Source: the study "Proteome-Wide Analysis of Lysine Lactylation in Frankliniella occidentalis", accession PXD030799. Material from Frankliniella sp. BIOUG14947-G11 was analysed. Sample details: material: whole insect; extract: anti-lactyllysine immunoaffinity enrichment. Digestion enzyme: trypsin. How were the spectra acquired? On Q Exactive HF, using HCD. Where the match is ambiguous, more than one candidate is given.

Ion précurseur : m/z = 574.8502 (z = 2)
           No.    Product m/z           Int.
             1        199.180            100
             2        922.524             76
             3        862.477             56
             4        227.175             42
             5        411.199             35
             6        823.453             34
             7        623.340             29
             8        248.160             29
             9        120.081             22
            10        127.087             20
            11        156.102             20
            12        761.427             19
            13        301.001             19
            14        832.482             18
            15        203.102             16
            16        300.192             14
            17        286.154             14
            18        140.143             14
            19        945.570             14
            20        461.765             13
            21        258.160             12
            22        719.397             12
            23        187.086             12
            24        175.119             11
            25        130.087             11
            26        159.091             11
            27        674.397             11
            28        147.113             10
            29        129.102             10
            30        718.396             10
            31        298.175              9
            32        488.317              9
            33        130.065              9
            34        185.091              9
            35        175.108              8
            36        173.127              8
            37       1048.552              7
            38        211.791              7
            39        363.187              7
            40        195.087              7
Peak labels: y1 = 147.113; y2 = 248.160; y3 = 363.187; y5 = 623.340; y6 = 823.453; y7 = 922.524; y7 2+ = 461.765; b2 = 227.175; y1-H2O = 129.102; y1-NH3 = 130.087; a2 = 199.180; int. VK[Lactyl] = 300.192; imm F = 120.081
Best hit: LIVK[Lactyl]FIDTK (0.90)
Elemental formula: C55H93N11O15
Mass error: +0.5 ppm
Intensity explained: 50%
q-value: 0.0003
Neutral mass: 1147.686 Da